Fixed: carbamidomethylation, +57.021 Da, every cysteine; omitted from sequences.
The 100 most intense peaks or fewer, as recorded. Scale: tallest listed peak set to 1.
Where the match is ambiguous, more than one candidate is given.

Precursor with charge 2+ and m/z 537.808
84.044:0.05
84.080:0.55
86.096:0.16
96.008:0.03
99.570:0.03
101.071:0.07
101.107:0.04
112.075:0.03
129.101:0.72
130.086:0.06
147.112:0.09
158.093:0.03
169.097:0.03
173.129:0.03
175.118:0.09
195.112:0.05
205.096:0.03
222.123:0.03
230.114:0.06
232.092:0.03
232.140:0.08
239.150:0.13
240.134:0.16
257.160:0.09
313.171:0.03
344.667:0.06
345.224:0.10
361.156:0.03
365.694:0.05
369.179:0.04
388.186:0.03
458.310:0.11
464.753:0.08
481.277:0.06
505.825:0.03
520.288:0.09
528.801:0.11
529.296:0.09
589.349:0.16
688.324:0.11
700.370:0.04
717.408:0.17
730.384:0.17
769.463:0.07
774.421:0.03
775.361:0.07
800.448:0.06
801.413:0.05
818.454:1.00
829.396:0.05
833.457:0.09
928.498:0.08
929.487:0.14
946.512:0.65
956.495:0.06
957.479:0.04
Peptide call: KQTQMILGR
Est. probability: 0.99
Mods: none | Formula: C45H83N15O13S | Monoisotopic mass: 1073.6015 Da | Share of listed intensity explained: 68% | Bond coverage: 8 of 8 | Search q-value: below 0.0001 | Taxon: Toxoplasma gondii | Order not shown by the fragments: none
Labelled peaks:
imm. Q-NH3	84.044
imm. K-NH3	84.080
imm. L/I	86.096
imm. Q	101.071
a1	101.107
y1-NH3	158.093
y1	175.118
int(QT)	230.114
y2	232.140
b2-H2O	239.150
b2-NH3	240.134
b2	257.160
y3	345.224
int(TQM)	361.156
b6^2	365.694
y4	458.310
y8-H2O^2	464.753
precursor-H2O^2	528.801
precursor-NH3^2	529.296
y5	589.349
y6	717.408
b6	730.384
y7-H2O	800.448
y7	818.454
y8-H2O	928.498
y8-NH3	929.487
y8	946.512

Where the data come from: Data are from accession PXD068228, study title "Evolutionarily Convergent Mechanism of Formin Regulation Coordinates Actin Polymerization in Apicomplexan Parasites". Sample from Toxoplasma gondii ME49. Proteins were digested with trypsin. Acquisition instrument: Orbitrap Eclipse.